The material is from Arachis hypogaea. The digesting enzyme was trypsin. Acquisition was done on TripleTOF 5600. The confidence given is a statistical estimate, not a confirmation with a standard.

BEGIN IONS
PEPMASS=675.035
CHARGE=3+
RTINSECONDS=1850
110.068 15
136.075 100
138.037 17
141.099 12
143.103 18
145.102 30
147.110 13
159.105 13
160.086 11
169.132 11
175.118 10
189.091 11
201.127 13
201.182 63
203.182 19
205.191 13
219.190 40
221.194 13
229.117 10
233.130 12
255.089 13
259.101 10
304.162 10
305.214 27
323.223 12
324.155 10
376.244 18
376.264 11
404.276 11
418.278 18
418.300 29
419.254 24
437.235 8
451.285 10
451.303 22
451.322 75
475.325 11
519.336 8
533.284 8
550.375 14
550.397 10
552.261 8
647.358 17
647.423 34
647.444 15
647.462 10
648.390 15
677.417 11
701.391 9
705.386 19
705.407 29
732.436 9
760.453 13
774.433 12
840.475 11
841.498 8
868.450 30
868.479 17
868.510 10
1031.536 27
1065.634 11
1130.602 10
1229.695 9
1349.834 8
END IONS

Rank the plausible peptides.
(+304.21)-LTEGYYVMDPVK(+304.21) (prob. 99%)

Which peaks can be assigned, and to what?
immonium Y = 136.08, intact tag = 305.21, b1 = 418.30, y1 = 451.32, b2 = 519.34, y2 = 550.40, y3 = 647.44, b3 = 648.39, a4 = 677.42, b4 = 705.41, b5 = 868.48, b6 = 1031.54, b7 = 1130.60

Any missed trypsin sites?
The peptide contains none.

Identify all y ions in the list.
y1, y2 and y3.

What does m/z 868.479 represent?
The m/z 868.479 peak is b5, meaning the first 5 residues (LTEGY), charge 1+.

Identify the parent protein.
Glutamate decarboxylase (Ahy_A05g022651, A0A445D168), residues 186 to 197.